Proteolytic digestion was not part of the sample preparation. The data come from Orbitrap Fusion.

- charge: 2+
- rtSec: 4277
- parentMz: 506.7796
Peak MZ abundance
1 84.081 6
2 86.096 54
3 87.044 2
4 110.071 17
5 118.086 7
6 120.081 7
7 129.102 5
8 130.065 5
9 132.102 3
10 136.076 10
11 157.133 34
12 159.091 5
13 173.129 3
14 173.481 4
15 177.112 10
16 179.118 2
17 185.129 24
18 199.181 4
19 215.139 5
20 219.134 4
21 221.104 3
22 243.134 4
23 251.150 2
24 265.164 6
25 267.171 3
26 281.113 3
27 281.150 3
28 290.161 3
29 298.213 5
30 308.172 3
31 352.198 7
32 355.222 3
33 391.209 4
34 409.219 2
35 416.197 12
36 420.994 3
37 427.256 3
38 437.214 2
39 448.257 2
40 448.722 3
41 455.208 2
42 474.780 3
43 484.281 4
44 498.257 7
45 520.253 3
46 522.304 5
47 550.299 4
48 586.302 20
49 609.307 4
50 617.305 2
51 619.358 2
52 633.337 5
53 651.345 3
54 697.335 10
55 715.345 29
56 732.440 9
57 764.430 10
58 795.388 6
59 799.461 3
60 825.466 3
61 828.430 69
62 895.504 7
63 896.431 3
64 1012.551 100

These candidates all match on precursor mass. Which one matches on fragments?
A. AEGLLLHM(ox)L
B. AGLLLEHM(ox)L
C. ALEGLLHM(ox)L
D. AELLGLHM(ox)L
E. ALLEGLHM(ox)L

E = ALLEGLHM(ox)L. Matching b and y ions: 3 for A, 2 for B, 5 for C, 5 for D and 9 for E.

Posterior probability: 0.99
Annotated peaks: y1 (132.10); y3 (416.20); y5 (586.30); y6 (715.35); y7 (828.43); b2 (185.13); b3 (298.21); b4 (427.26); b5 (484.28); y2-CH4SO (215.14); y3-CH4SO (352.20); y5-CH4SO (522.30); y6-CH4SO (651.35); y6-H2O (697.34); y7-CH4SO (764.43); a2 (157.13); precursor-CH4SO^2+ (474.78); precursor (1012.55); internal-LE (243.13); internal-LH (251.15); internal-GLH (308.17); internal-EGLH (437.21); internal-GLHM(ox) (455.21); imm L/I (86.10); imm H (110.07)